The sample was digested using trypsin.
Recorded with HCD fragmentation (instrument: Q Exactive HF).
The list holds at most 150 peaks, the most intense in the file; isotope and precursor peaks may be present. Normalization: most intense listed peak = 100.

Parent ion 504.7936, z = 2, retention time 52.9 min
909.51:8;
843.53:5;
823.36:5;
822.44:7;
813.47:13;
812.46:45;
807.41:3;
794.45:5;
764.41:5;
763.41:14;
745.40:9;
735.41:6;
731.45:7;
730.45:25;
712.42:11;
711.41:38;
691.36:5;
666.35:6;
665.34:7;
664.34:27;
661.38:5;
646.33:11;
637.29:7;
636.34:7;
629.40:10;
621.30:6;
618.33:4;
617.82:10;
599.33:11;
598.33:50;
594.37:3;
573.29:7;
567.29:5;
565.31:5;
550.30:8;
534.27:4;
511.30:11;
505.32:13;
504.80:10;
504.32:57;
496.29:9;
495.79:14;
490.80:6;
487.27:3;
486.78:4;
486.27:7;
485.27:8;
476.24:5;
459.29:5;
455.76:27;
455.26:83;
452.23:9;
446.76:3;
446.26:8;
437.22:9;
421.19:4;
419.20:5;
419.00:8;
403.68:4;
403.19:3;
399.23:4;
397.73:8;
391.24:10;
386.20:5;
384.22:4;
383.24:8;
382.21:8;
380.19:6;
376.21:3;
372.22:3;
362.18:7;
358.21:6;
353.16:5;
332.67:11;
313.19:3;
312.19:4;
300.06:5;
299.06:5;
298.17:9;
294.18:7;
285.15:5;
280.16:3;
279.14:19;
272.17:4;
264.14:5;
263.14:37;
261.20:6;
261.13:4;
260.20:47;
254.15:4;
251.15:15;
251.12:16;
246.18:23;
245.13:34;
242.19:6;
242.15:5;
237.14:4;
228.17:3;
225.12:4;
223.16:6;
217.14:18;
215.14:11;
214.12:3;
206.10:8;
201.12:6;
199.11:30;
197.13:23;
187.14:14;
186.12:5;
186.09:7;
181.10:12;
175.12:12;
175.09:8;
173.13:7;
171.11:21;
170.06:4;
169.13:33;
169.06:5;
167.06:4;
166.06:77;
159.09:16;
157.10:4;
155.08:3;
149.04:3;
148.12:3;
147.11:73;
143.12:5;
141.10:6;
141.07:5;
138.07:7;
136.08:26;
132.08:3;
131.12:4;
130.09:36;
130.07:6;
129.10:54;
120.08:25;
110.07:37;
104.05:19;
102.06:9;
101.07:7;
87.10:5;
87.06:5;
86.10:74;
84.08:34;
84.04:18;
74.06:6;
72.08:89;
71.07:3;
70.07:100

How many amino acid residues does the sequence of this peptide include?
Peptide length = 9 residues.

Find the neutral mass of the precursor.
1007.573 Da, found by subtracting 1.00728 from the m/z and multiplying the difference by 2.

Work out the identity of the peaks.
147.11 is y1; 246.18 is y2; 459.29 is y4; 629.40 is y6; 730.45 is y7; 843.53 is y8; 166.06 is b1; 279.14 is b2; 380.19 is b3; 437.22 is b4; 550.30 is b5; 664.34 is b6; 332.67 is b6++; 763.41 is b7; 382.21 is b7++; 129.10 is y1-H2O; 130.09 is y1-NH3; 228.17 is y2-H2O; 261.13 is b2-H2O; 362.18 is b3-H2O; 419.20 is b4-H2O; 646.33 is b6-H2O; 745.40 is b7-H2O; 138.07 is a1; 251.15 is a2; 636.34 is a6; 735.41 is a7; 495.79 is p-H2O++; 504.80 is p++; 285.15 is internal GIN; 313.19 is internal NVV; 384.22 is internal GINV; 386.20 is internal TGIN; 72.08 is immonium V; 74.06 is immonium T; 84.08 is immonium K-NH3; 86.10 is immonium L/I; 87.06 is immonium N; 110.07 is immonium H; 87.10 is immonium L/I iso1; 148.12 is y1 iso1; 496.29 is p-H2O++ iso1; 665.34 is b6 iso1; 731.45 is y7 iso1; 764.41 is b7 iso1

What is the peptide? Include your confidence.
{"(+27.99)-HLTGINVVK": "85%", "something else": "15%"}

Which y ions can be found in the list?
y1, y2, y4, y6, y7 and y8.

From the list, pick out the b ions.
b1, b2, b3, b4, b5, b6 and b7.

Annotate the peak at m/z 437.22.
At m/z 437.22: b4, corresponding to the first 4 residues (HLTG), charge 1+.